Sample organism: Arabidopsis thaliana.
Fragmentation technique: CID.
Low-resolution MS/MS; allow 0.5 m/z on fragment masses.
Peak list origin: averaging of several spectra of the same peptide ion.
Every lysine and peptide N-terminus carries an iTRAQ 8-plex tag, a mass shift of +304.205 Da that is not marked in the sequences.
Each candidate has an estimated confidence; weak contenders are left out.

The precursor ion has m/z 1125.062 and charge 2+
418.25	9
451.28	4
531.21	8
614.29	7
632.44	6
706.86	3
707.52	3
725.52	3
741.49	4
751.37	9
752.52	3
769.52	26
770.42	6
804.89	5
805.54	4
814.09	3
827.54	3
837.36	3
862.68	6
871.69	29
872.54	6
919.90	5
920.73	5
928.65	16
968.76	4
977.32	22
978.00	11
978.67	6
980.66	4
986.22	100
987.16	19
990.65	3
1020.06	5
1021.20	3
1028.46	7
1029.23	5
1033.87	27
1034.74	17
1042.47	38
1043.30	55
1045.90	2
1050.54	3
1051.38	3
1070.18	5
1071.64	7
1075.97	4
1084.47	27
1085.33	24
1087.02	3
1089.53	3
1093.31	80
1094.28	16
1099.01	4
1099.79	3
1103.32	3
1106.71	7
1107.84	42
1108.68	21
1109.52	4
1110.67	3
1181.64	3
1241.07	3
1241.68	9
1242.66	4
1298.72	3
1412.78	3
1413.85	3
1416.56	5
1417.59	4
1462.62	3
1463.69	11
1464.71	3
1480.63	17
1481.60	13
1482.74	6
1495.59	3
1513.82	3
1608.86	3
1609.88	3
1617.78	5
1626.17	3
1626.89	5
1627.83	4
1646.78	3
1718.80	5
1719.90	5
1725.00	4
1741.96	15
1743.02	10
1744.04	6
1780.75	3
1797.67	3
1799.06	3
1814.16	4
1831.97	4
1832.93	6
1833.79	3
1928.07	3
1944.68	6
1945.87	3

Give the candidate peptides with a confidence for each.
IITHPNFNGNTLDNDIM(ox)
Certainty: 99%

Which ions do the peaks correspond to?
986.22: b15²⁺; 1042.47: b16²⁺; 871.69: b13²⁺; 769.52: b4; 1480.63: y13; 928.65: b14²⁺; 1741.96: b13; 1481.60: y13 iso1; 1463.69: y13-NH3; 1743.02: b13 iso1; 418.25: b1; 751.37: b4-H2O; 1241.68: b8; 770.42: b4 iso1; 632.44: b3; 1832.93: y16 iso1; 1719.90: y15 iso1; 1718.80: y15; 1617.78: y14; 1626.89: b12; 1627.83: b12 iso1; 1831.97: y16; 980.66: b6; 1242.66: b8 iso1; 741.49: a4; 1412.78: b10; 1609.88: b12-NH3; 752.52: b4-H2O iso1; 1413.85: b10 iso1; 1298.72: b9; 1608.86: b12-H2O; 1464.71: y13-NH3 iso1; 1513.82: b11; 1462.62: y13-H2O; 837.36: y7

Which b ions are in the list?
b1, b3, b4, b6, b8, b9, b10, b11, b12, b13, b14, b15 and b16.

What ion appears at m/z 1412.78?
What appears at m/z 1412.78 is b10, namely the first 10 residues (IITHPNFNGN), charge 1+.

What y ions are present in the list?
y7, y13, y14, y15 and y16.